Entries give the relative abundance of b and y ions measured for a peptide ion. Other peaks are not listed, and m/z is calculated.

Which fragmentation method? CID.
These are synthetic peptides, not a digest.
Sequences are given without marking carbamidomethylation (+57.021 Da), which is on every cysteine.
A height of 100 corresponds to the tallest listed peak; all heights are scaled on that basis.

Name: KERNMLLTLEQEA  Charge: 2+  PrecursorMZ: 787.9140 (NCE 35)
[
258.1448|7 (b2)
347.1561|10 (y3)
386.7104|2 (b6++)
414.2459|4 (b3)
443.2524|2 (b7++)
476.1987|7 (y4)
493.7762|4 (b8++)
528.2889|6 (b4)
550.3182|11 (b9++)
589.2828|10 (y5)
614.8395|27 (b10++)
659.3293|13 (b5)
678.8688|78 (b11++)
690.3304|22 (y6)
723.8665|6 (y12++)
743.3901|96 (b12++)
772.4134|44 (b6)
803.4146|7 (y7)
885.4975|100 (b7)
916.4986|6 (y8)
986.5452|29 (b8)
1047.5391|1 (y9)
1099.6293|60 (b9)
1228.6719|58 (b10)
1317.6831|6 (y11)
1356.7303|6 (b11)
1446.7257|7 (y12)
]

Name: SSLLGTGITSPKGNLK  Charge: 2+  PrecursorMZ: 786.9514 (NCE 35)
[
260.1969|5 (y2)
288.1554|31 (b3)
374.2398|5 (y3)
401.2395|6 (b4)
422.7480|3 (y8++)
431.2613|14 (y4)
458.2609|6 (b5)
479.2900|5 (y9++)
558.3246|15 (y11++)
559.3562|11 (y5)
571.8244|6 (b12++)
586.8353|43 (y12++)
600.3351|6 (b13++)
616.3301|11 (b7)
643.3774|46 (y13++)
656.4090|55 (y6)
657.3566|17 (b14++)
699.9194|25 (y14++)
713.8986|14 (b15++)
729.4141|25 (b8)
743.4410|71 (y7)
830.4618|6 (b9)
844.4887|100 (y8)
917.4938|20 (b10)
957.5728|31 (y9)
1014.5466|65 (b11)
1115.6418|32 (y11)
1142.6416|8 (b12)
1172.6633|74 (y12)
1199.6631|3 (b13)
1285.7474|37 (y13)
1313.7059|9 (b14)
1398.8315|6 (y14)
1426.7900|14 (b15)
]

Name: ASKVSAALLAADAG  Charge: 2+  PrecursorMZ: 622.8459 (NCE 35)
[
262.1034|8 (y3)
287.1714|4 (b3)
333.1405|8 (y4)
386.2398|15 (b4)
404.1776|34 (y5)
421.2607|9 (b9++)
456.7793|17 (b10++)
473.2718|14 (b5)
492.2979|13 (b11++)
517.2617|52 (y6)
544.3090|29 (b6)
549.8113|95 (b12++)
585.3299|77 (b13++)
587.3273|5 (y13++)
615.3461|12 (b7)
630.3457|6 (y7)
701.3828|13 (y8)
728.4301|73 (b8)
772.4199|9 (y9)
841.5142|100 (b9)
859.4520|8 (y10)
912.5513|42 (b10)
958.5204|5 (y11)
983.5884|31 (b11)
1086.6154|1 (y12)
1098.6154|13 (b12)
]

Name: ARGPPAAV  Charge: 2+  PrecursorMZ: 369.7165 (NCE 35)
[
118.0863|16 (y1)
189.1234|17 (y2)
228.1455|2 (b2)
275.6584|2 (b6++)
311.1770|100 (b7++)
511.2875|3 (y6)
550.3096|31 (b6)
621.3467|82 (b7)
]

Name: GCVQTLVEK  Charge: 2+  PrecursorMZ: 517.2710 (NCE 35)
[
218.0594|46 (b2)
276.1554|19 (y2)
317.1278|36 (b3)
375.2238|27 (y3)
408.7449|5 (y7++)
445.1864|12 (b4)
488.3079|17 (y4)
546.2341|6 (b5)
589.3555|45 (y5)
659.3181|15 (b6)
717.4141|99 (y6)
758.3865|22 (b7)
816.4825|100 (y7)
887.4291|15 (b8)
]

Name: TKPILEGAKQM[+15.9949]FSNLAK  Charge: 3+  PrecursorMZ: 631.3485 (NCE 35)
[
230.1499|4 (b2)
605.8161|3 (y11++)
726.8794|3 (y13++)
783.4214|1 (y14++)
831.9478|100 (y15++)
873.4664|1 (b16++)
]

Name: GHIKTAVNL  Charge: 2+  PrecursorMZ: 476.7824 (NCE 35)
[
195.0876|38 (b2)
246.1448|19 (y2)
308.1717|30 (b3)
345.2133|11 (y3)
354.2136|5 (b7++)
379.7422|8 (y7++)
411.2350|100 (b8++)
416.2504|3 (y4)
436.2667|8 (b4)
448.2716|11 (y8++)
608.3515|8 (b6)
645.3930|35 (y6)
707.4199|46 (b7)
758.4771|59 (y7)
821.4628|30 (b8)
]

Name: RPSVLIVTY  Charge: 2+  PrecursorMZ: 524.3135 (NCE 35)
[
182.0812|23 (y1)
254.1611|1 (b2)
283.1288|62 (y2)
333.7185|2 (b6++)
382.1973|19 (y3)
383.2527|22 (b7++)
433.7766|100 (b8++)
440.2616|3 (b4)
495.2813|8 (y4)
553.3456|6 (b5)
608.3654|7 (y5)
666.4297|42 (b6)
707.4338|2 (y6)
765.4981|94 (b7)
866.5458|43 (b8)
]

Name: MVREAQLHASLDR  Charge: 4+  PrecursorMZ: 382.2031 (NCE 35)
[
175.1190|1 (y1)
231.1162|1 (b2)
281.1532|1 (y5++)
322.5044|2 (b8+++)
346.1834|1 (b9+++)
403.2299|2 (y3)
406.2247|3 (y7++)
432.5653|35 (y11+++)
451.2311|1 (b12+++)
465.5881|100 (y12+++)
470.2540|3 (y8++)
483.2529|2 (b8++)
490.2620|3 (y4)
561.2991|3 (y5)
562.2875|2 (b10++)
]

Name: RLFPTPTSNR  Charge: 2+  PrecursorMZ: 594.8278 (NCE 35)
[
175.1190|14 (y1)
270.1924|14 (b2)
289.1619|5 (y2)
376.1939|10 (y3)
417.2609|57 (b3)
460.2352|10 (y8++)
477.2416|5 (y4)
514.3137|19 (b4)
574.2944|43 (y5)
615.3613|76 (b5)
675.3420|14 (y6)
712.4141|5 (b6)
772.3948|100 (y7)
813.4617|29 (b7)
900.4938|19 (b8)
919.4632|71 (y8)
1014.5367|52 (b9)
1032.5472|81 (y9)
]

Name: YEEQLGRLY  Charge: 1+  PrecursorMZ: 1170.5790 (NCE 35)
[
422.1558|3 (b3)
451.2664|2 (y3)
508.2878|3 (y4)
550.2144|8 (b4)
621.3719|5 (y5)
663.2985|6 (b5)
720.3199|2 (b6)
749.4304|42 (y6)
876.4210|64 (b7)
878.4730|100 (y7)
989.5051|24 (b8)
1007.5156|46 (y8)
]

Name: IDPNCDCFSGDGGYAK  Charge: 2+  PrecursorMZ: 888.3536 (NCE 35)
[
495.2562|3 (y5)
667.3046|2 (y7)
754.3366|3 (y8)
774.2981|100 (y14++)
831.8116|5 (y15++)
901.4050|2 (y9)
1022.3706|2 (b8)
1061.4357|3 (y10)
1176.4626|2 (y11)
1281.4510|1 (b11)
1336.4933|2 (y12)
]

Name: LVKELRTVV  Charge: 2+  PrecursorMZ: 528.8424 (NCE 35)
[
213.1598|7 (b2)
341.2547|3 (b3)
370.2449|2 (b6++)
420.7687|3 (b7++)
422.7662|100 (y7++)
470.2973|49 (b4)
472.3004|13 (y8++)
474.3035|7 (y4)
583.3813|2 (b5)
587.3875|21 (y5)
716.4301|39 (y6)
739.4825|4 (b6)
840.5302|1 (b7)
844.5251|27 (y7)
939.5986|1 (b8)
]

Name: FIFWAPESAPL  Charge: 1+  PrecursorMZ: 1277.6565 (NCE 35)
[
613.3192|17 (y6)
665.3446|7 (b5)
684.3563|4 (y7)
870.4356|2 (y8)
891.4399|3 (b7)
978.4720|8 (b8)
1017.5040|2 (y9)
1049.5090|100 (b9)
1146.5619|2 (b10)
]